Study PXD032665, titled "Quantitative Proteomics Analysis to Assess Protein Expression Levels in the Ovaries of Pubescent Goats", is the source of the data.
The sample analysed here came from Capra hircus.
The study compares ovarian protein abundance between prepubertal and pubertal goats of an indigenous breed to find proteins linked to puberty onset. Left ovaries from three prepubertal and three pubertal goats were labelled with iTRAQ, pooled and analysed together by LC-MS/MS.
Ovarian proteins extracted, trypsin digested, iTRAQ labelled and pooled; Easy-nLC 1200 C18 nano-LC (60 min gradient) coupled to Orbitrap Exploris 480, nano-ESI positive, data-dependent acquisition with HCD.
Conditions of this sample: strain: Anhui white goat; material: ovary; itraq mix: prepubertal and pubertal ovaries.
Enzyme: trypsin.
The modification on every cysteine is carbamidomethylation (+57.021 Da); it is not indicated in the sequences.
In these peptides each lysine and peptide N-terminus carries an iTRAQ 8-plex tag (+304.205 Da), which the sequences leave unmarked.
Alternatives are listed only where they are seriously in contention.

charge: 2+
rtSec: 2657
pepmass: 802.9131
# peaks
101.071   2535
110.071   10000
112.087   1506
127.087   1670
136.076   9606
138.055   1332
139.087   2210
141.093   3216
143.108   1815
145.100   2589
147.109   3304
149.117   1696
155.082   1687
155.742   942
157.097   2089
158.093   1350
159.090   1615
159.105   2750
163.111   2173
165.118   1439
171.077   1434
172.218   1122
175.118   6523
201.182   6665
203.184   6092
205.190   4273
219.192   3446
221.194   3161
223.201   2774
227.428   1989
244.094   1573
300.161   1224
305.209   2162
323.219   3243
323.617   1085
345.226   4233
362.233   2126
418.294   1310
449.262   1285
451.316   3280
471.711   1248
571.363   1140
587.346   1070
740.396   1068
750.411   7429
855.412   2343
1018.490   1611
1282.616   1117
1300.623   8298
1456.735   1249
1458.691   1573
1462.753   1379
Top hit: GSYQDYLEGLR
Confidence in the match: confident
Lower-ranked matches: none found
Modifications: only the fixed ones
Chemical formula: C64[13C]7H109N18[15N]O23
Monoisotopic mass: 1603.8149 Da
Precursor error: -2.0 ppm
Explained intensity: 37%
Cleavages seen: 7 of 10
From protein: Myosin light chain 6B (MYL6B, A0A8C2Y433)
Protein's organism: Capra hircus
Precursor neutral mass: 1603.812 Da
Order not shown by the fragments: Y3-Q4, L7-E8, G9-L10
Assignments: 101.071 = imm(Q), 112.087 = imm(R-NH3), 136.076 = imm(Y), 158.093 = y1-NH3, 175.118 = y1, 305.209 = whole tag, 345.226 = y3, 362.233 = b1, 449.262 = b2, 587.346 = y5, 740.396 = b4, 750.411 = y6, 855.412 = b5, 1018.490 = b6, 1300.623 = b9-NH3